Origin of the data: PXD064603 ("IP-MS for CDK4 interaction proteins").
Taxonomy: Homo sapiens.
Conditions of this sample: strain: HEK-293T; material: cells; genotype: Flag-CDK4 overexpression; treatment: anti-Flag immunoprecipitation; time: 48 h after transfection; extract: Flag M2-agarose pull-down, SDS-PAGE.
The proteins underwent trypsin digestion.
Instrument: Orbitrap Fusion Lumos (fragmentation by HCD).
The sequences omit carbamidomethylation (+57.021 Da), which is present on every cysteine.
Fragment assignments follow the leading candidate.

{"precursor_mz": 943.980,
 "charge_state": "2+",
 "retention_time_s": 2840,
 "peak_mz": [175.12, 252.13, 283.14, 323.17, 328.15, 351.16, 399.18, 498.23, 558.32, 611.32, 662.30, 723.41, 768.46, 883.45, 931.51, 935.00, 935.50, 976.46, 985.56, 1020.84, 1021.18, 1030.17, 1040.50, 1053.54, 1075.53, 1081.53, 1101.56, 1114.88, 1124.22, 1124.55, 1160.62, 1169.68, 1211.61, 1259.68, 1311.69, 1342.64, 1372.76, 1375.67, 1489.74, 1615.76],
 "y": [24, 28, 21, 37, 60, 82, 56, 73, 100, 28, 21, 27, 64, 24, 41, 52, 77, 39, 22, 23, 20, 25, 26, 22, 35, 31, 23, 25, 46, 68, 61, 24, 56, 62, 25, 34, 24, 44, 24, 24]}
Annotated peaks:
175.12,y1
328.15,b3
399.18,b4
662.30,y6
976.46,y9
1075.53,y10
1375.67,y13
Suggested sequence: [+27.9949]-DLAALGDKVNSLGETAER
Match confidence: very low, 35%
Observed mass: 1885.945 Da